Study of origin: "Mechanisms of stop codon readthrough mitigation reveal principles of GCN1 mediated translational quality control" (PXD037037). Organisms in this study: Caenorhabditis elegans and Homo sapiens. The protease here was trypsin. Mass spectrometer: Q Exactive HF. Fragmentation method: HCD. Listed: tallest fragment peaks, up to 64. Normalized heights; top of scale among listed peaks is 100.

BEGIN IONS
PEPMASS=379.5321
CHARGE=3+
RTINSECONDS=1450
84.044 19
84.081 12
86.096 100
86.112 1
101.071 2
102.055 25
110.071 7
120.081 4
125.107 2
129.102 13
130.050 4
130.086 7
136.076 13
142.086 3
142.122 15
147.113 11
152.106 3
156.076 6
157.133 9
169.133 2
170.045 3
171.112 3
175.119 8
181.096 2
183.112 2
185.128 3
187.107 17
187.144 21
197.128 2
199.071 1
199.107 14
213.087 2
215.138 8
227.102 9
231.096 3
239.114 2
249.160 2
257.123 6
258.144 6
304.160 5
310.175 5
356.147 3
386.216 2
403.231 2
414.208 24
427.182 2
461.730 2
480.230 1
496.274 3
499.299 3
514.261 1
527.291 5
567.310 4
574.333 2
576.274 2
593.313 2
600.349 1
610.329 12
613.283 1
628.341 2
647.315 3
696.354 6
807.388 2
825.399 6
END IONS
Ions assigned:
  84.044 imm. E-18
  84.081 imm. K-17
  86.096 imm. L/I
  102.055 imm. E
  129.102 y1-18
  130.086 y1-17
  136.076 imm. Y
  147.113 y1
  171.112 internal TP-28
  181.096 internal TP-18
  187.144 a2
  197.128 b2-18
  199.107 internal TP
  215.138 b2
  227.102 internal PE
  258.144 internal AK(cm)
  310.175 y2
  414.208 b7^2+
  427.182 internal PEEA
  461.730 y7^2+
  496.274 y3
  567.310 y4
  613.283 internal PEEAK(cm)
  696.354 y5
  807.388 y6-18
  825.399 y6
Match: ITPEEAK(cm)YK [moderate, 75%]; or something else [very low, 25%]
Observed mass: 1135.574 Da